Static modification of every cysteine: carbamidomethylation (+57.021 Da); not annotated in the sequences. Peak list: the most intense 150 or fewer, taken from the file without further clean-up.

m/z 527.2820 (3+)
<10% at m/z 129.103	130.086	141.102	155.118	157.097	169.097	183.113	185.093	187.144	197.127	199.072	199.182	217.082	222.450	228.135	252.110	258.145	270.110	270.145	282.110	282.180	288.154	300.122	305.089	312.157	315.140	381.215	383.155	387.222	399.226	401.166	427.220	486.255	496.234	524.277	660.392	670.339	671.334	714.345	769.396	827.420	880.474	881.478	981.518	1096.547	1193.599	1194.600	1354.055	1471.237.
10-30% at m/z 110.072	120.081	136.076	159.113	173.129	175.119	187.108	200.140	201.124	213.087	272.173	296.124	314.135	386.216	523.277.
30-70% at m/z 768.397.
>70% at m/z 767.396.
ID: VSLSPDTLPFHNPR, probability 99%
Modifications: none
Formula: C71H110N20O21
Calculated monoisotopic mass: 1578.8154 Da
Mass error: +5.5 ppm
Intensity explained: 79%
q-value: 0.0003
Stretches of unproven order: V1-S2, L3-S4
Annotated peaks: 175.119 -> y1 +R; 272.173 -> y2 +P; 386.216 -> y3 +N; 523.277 -> y4 +H; 670.339 -> y5 +F; 767.396 -> y6 +P; 880.474 -> y7 +L; 981.518 -> y8 +T; 1096.547 -> y9 +D; 1193.599 -> y10 +P; 187.108 -> b2 +VS; 169.097 -> b2-18; 282.180 -> b3-18; 159.113 -> a2; 157.097 -> int(SP-28); 173.129 -> int(SL-28); 183.113 -> int(SL-18); 185.093 -> int(SP); 199.072 -> int(DT-18); 201.124 -> int(SL); 213.087 -> int(PD); 217.082 -> int(DT); 252.110 -> int(HN); 270.145 -> int(SLS-18); 288.154 -> int(SLS); 296.124 -> int(PDT-18); 314.135 -> int(PDT); 401.166 -> int(SPDT); 427.220 -> int(PDTL); 110.072 -> Imm-H; 120.081 -> Imm-F; 315.140 -> int(PDT) isotope; 387.222 -> y3 isotope; 524.277 -> y4 isotope; 768.397 -> y6 isotope; 769.396 -> y6 2nd isotope; 881.478 -> y7 isotope; 1194.600 -> y10 isotope

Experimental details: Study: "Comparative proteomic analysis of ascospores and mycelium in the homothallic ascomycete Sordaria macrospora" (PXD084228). The sample derives from Sordaria macrospora. Sample details: genotype: wild type; medium: SWG medium. The digestion used trypsin. Fragmentation: HCD; instrument: Q Exactive HF.